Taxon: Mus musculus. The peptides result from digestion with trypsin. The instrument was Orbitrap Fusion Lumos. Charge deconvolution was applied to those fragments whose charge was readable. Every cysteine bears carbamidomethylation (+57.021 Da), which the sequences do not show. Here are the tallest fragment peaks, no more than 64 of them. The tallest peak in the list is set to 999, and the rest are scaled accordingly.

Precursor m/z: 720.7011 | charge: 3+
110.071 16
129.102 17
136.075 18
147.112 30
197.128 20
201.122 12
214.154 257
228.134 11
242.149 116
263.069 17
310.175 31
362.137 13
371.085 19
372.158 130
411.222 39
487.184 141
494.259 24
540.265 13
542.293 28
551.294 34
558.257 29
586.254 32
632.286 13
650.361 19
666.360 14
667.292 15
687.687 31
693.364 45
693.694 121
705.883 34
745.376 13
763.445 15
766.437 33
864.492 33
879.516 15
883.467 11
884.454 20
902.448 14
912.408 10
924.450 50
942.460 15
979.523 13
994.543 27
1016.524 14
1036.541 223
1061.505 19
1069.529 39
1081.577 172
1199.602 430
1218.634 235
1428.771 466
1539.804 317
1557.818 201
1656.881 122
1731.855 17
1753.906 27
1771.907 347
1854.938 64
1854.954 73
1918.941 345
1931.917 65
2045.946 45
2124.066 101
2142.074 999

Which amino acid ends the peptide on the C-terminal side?
K, lysine.

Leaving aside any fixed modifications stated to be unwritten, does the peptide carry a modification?
Reportable modification: yes; oxidation on M3.

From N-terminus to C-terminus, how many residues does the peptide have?
A total of 18 residues.

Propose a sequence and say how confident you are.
{"QLM(ox)DVEPIHSDILLETYK": 0.99}

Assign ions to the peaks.
110.071: imm H, 129.102: y1-H2O, 136.075: imm Y, 147.112: y1, 214.154: a2, 242.149: b2, 263.069: internal M(ox)D, 310.175: y2, 362.137: internal M(ox)DV, 372.158: b3-NH3, 411.222: y3, 487.184: b4-NH3, 540.265: y4, 586.254: b5-NH3, 632.286: b11-H2O++, 666.360: y11++, 705.883: y12-H2O++, 745.376: b13-H2O++, 766.437: y6, 879.516: y7, 924.450: b8-H2O, 942.460: b8, 994.543: y8, 1016.524: y17++, 1061.505: b9-H2O, 1081.577: y9, 1218.634: y10, 1428.771: y12, 1539.804: y13-H2O, 1557.818: y13, 1656.881: y14, 1731.855: b15-H2O, 1753.906: y15-H2O, 1771.907: y15, 1854.938: y16-CH4SO, 1918.941: y16